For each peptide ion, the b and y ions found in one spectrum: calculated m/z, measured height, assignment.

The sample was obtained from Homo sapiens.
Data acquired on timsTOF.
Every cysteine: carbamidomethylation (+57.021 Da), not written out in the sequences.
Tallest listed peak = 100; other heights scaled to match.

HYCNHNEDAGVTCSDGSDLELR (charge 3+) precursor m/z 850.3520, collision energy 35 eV
301.130 54 (b(2))
417.246 54 (y(3))
478.177 79 (b(7)²⁺)
530.330 44 (y(4))
535.691 100 (b(8)²⁺)
571.209 87 (b(9)²⁺)
575.203 61 (b(4))
576.253 92 (y(10)²⁺)
599.720 24 (b(10)²⁺)
626.777 77 (y(11)²⁺)
649.254 46 (b(11)²⁺)
699.778 53 (b(12)²⁺)
712.262 54 (b(5))
740.341 72 (y(14)²⁺)
789.410 29 (y(7))
823.310 71 (b(14)²⁺)
880.823 68 (b(15)²⁺)
904.437 60 (y(8))
952.850 35 (b(17)²⁺)
991.469 46 (y(9))
1010.363 46 (b(18)²⁺)
1066.905 32 (b(19)²⁺)
1124.963 39 (y(20)²⁺)
1141.412 29 (b(9))
1151.500 76 (y(10))
1252.547 50 (y(11))
1297.501 27 (b(11))
1398.549 27 (b(12))

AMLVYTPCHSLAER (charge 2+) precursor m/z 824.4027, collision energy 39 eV
203.085 85 (b(2))
316.169 75 (b(3))
415.237 51 (b(4))
575.315 40 (y(5))
578.301 90 (b(5))
679.348 96 (b(6))
712.374 100 (y(6))
969.457 78 (y(8))
1070.505 55 (y(9))
1160.523 60 (b(10))
1233.568 70 (y(10))
1332.636 43 (y(11))

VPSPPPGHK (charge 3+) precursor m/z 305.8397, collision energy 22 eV
284.172 64 (y(2))
341.193 76 (y(3))
438.246 100 (y(4))
535.299 30 (y(5))
632.340 28 (b(7))
632.352 33 (y(6))
719.383 41 (y(7))

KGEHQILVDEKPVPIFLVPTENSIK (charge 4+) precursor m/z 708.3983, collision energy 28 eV
394.711 100 (y(7)²⁺)
580.284 65 (b(5))
691.362 27 (y(6))
693.368 46 (b(6))
788.415 96 (y(7))
806.452 16 (b(7))
842.475 46 (b(15)²⁺)
887.483 30 (y(8))
916.009 51 (b(16)²⁺)
963.533 63 (y(17)²⁺)
972.551 65 (b(17)²⁺)
1000.567 51 (y(9))
1022.086 29 (b(18)²⁺)
1473.806 58 (b(13))

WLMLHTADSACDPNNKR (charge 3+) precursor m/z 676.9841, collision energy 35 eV
300.171 77 (b(2))
303.214 29 (y(2))
314.680 60 (y(5)²⁺)
372.193 26 (y(6)²⁺)
417.257 21 (y(3))
431.211 11 (b(3))
452.209 29 (y(7)²⁺)
484.737 37 (b(8)²⁺)
487.727 30 (y(8)²⁺)
528.253 50 (b(9)²⁺)
531.243 50 (y(9)²⁺)
531.300 22 (y(4))
544.295 10 (b(4))
563.771 39 (b(10)²⁺)
588.757 49 (y(10)²⁺)
624.275 30 (y(11)²⁺)
628.353 88 (y(5))
674.799 47 (y(12)²⁺)
681.354 52 (b(5))
701.300 35 (b(12)²⁺)
743.329 59 (y(13)²⁺)
743.379 31 (y(6))
782.402 35 (b(6))
799.871 30 (y(14)²⁺)
853.439 38 (b(7))
863.869 33 (b(15)²⁺)
865.391 100 (y(15)²⁺)
903.410 33 (y(7))
921.933 31 (y(16)²⁺)
968.466 36 (b(8))
974.447 10 (y(8))
1055.498 24 (b(9))
1061.479 35 (y(9))
1126.535 62 (b(10))
1176.506 24 (y(10))
1247.543 35 (y(11))
1286.566 17 (b(11))
1348.591 14 (y(12))
1401.593 19 (b(12))

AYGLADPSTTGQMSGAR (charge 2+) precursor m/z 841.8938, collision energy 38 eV
235.108 39 (b(2))
390.210 100 (y(4))
807.378 68 (y(8))
1092.510 41 (y(11))
1207.537 42 (y(12))
1278.574 39 (y(13))

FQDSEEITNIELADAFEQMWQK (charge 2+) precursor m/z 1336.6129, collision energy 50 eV
478.193 100 (b(4))
849.362 85 (b(7))
1177.537 80 (b(10))
1253.562 92 (y(10))
1366.646 49 (y(11))